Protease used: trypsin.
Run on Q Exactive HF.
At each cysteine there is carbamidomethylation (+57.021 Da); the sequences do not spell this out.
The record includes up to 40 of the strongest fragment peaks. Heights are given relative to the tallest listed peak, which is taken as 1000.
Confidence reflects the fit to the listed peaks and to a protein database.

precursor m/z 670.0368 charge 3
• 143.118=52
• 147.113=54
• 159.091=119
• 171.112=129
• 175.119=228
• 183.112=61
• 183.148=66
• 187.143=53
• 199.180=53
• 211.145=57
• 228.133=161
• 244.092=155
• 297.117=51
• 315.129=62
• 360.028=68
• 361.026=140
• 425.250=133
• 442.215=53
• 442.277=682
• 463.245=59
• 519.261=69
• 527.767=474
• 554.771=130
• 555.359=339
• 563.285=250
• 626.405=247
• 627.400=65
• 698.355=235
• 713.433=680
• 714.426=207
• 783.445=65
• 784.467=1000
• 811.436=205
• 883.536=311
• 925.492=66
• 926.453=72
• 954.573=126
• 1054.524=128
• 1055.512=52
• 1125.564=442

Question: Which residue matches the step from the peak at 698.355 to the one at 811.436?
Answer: Observed difference: 113.081. Matching residue: leucine or isoleucine (L/I). Residue mass: 113.084.

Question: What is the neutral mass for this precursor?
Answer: Result 2007.089 Da; calc: (m/z − 1.00728) × 3.

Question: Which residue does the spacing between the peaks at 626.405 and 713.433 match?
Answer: A difference of 87.028 is observed; it matches serine (S), residue mass 87.032.

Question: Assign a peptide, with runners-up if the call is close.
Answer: LRDNAQLNEAVASAIPLGR
Confidence: 99%

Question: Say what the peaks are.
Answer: 143.12 = internal-AV-CO; 171.11 = internal-AV; 175.12 = y1; 183.15 = internal-IP-CO; 211.15 = internal-IP; 228.13 = internal-LN; 244.09 = internal-NE; 297.12 = internal-NEA-H2O; 315.13 = internal-NEA; 425.25 = y4-NH3; 442.28 = y4; 463.25 = b8++; 527.77 = b9++; 554.77 = b10-NH3++; 555.36 = y5; 563.29 = b10++; 626.41 = y6; 698.36 = b6; 713.43 = y7; 783.45 = a7; 784.47 = y8; 811.44 = b7; 883.54 = y9; 925.49 = b8; 954.57 = y10; 1054.52 = b9; 1125.56 = b10